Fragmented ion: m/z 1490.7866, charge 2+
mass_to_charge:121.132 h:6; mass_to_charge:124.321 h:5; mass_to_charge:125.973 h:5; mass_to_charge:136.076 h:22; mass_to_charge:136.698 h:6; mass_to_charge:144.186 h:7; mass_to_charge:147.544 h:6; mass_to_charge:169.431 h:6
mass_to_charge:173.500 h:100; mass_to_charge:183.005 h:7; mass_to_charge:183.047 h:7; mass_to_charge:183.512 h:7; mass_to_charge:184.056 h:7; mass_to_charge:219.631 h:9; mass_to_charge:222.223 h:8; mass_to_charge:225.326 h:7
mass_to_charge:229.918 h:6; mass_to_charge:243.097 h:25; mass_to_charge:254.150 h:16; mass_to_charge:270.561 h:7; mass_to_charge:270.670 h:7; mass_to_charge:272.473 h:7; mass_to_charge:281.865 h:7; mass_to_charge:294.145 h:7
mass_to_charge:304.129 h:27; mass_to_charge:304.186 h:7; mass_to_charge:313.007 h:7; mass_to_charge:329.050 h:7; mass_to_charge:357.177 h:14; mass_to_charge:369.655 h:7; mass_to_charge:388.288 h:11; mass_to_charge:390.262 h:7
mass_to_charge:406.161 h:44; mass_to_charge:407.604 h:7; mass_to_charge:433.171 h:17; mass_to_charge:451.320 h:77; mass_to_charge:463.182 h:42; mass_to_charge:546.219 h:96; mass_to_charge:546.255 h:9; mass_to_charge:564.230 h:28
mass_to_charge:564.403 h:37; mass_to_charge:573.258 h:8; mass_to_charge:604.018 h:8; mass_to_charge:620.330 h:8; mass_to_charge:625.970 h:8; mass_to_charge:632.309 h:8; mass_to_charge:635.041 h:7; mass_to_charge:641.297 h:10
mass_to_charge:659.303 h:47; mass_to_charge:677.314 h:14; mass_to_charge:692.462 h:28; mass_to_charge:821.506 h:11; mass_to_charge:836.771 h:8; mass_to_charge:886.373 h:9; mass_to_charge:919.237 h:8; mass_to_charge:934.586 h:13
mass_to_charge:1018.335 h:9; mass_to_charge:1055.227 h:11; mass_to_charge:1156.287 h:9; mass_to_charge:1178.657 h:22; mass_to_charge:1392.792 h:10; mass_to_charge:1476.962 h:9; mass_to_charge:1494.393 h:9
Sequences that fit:
1. (ac)-AEYGTLLQDLTNNITLEDLEQLK(tmtpro) (99%)
PTMs: acetylation on the N-terminus and a TMTpro tag on K23; Protein: Astrocytic phosphoprotein PEA-15 (Pea15, Q5U318); Organism: Rattus norvegicus; Precursor neutral mass: 2979.559 Da; Residues whose order the peaks leave open: A1-E2, L7-I14, T15-L16, E17-D18
Explained peaks: {"451.320": "y1", "564.403": "y2", "692.462": "y3", "821.506": "y4", "934.586": "y5", "1178.657": "y7", "1392.792": "y9", "243.097": "b2", "406.161": "b3", "463.182": "b4", "564.230": "b5", "677.314": "b6", "546.219": "b5-H2O", "659.303": "b6-H2O", "357.177": "int LQD", "136.076": "imm. Y"}

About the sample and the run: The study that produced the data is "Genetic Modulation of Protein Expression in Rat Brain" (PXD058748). Source species: Rattus norvegicus. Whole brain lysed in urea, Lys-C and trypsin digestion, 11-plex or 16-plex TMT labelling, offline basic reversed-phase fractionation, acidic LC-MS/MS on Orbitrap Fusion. Conditions of this sample: material: whole brain. Proteins were cut into peptides with trypsin. Spectra from Orbitrap Fusion, fragmentation method HCD.